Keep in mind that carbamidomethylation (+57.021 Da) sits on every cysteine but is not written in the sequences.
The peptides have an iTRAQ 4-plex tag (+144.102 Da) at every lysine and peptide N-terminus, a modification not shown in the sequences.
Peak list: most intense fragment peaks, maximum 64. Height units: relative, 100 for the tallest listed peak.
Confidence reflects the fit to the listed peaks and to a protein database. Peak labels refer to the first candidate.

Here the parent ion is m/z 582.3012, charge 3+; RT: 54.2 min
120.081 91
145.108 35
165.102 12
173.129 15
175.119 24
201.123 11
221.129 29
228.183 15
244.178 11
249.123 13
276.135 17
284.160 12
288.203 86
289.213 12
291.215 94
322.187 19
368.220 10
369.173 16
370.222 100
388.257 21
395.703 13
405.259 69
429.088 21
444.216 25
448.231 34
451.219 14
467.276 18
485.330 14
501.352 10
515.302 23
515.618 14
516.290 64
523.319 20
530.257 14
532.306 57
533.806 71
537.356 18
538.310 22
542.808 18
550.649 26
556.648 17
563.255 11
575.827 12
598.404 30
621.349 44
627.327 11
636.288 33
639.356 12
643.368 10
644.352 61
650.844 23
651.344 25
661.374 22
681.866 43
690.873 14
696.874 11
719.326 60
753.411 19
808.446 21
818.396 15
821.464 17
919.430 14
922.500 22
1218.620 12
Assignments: 370.222 b3-H3PO4; 291.215 y1; 120.081 immonium F; 405.259 y2; 516.290 y3-NH3; 644.352 y4-NH3; 719.326 b6-H2O; 636.288 b5; 221.129 int TF-CO; 538.310 b5-H3PO4; 661.374 y4; 808.446 y5; 467.276 b4-H3PO4; 276.135 int FQ; 818.396 b7-H2O; 173.129 int TV-CO; 249.123 int TF; 639.356 y10 2+; 201.123 int TV; 244.178 b1; 643.368 y4-H2O
Best hit: VGS[Phospho]PATVTFQQNK (firm)
Modifications: phosphorylation on S3 | Calculated monoisotopic mass: 1743.8800 Da | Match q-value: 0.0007 | Protein: Nucleosome-remodeling factor subunit BPTF (BPTF, Q12830) | Protein positions: 2096-2108 | Measured neutral mass: 1743.882 Da

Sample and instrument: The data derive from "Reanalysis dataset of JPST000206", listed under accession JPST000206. Taxonomy: Homo sapiens. IMAC phosphopeptide enrichment, iTRAQ labelling (metastatic 116/117, parent 114/115), SCX fractionation, reversed-phase LC-MS/MS on LTQ Orbitrap Velos with HCD or CID fragmentation. Digestion protease: trypsin. The experiment used LTQ Orbitrap Velos as its mass spectrometer.